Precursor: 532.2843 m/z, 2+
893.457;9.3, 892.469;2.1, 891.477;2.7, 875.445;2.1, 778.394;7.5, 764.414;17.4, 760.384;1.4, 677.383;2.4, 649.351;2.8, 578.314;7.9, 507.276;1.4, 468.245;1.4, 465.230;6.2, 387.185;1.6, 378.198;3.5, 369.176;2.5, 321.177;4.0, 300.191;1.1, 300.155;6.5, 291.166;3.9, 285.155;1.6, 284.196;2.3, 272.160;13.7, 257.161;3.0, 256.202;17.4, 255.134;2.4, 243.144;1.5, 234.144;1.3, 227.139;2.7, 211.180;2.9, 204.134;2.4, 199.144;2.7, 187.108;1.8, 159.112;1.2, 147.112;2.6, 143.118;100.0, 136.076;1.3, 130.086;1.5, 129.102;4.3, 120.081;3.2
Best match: [+57.0215]-IESVLSSSGK (confidence 0.85)
Modified residues: carbamidomethylation on the N-terminus
Precursor mass error: -1.6 ppm
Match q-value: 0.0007
Protein: Ganglioside GM2 activator (GM2A, P17900)
Residues: 170-179
Order taken from the database: none
Fragment annotation: {"129.10": "y1-H2O", "130.09": "y1-NH3", "143.12": "a1", "147.11": "y1", "187.11": "y2-NH3", "204.13": "y2", "272.16": "a2", "291.17": "y3", "300.16": "b2", "300.19": "internal SVL", "369.18": "b3-H2O", "378.20": "y4", "387.19": "b3", "465.23": "y5", "468.25": "b4-H2O", "578.31": "y6", "677.38": "y7", "764.41": "y8", "875.45": "y9-H2O", "893.46": "y9"}

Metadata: The specimen is from Homo sapiens. Peptides were produced with trypsin as the protease. Acquisition: HCD on Q Exactive.